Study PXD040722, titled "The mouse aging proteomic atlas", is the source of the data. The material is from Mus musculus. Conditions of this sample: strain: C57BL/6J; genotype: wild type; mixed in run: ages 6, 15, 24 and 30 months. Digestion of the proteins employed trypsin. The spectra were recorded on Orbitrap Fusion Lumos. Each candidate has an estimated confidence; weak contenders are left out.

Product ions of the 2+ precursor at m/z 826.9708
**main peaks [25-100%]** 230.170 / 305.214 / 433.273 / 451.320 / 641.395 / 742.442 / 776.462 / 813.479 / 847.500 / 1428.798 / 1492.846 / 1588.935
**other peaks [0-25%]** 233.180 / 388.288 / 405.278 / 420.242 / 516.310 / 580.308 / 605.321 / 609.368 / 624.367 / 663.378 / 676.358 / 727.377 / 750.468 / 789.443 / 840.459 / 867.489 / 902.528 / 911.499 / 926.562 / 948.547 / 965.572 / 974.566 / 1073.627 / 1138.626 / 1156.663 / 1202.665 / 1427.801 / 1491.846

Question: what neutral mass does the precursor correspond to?
That works out to 1651.927 Da: (m/z − 1.00728) × 2.

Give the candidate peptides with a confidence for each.
* [TMTpro]-QM[Oxidation]FLATW[Trp->Kynurenin]K[TMTpro], probability 90%

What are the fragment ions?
[(451.320, "y1"), (433.273, "b1"), (742.442, "y3"), (305.214, "intact tag"), (813.479, "y4"), (641.395, "y2"), (776.462, "b4-CH4SO"), (847.500, "b5-CH4SO"), (663.378, "b3-CH4SO"), (516.310, "b2-CH4SO"), (1156.663, "y7-CH4SO"), (405.278, "a1"), (1073.627, "y6"), (840.459, "b4"), (926.562, "y5"), (727.377, "b3"), (911.499, "b5"), (948.547, "b6-CH4SO"), (580.308, "b2"), (1202.665, "y7-H2O"), (624.367, "y2-NH3"), (1138.626, "b7-CH4SO")]

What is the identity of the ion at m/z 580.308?
The peak at m/z 580.308 is the ion b2, which here means the first 2 residues (QM), charge 1+.

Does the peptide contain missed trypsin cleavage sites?
No.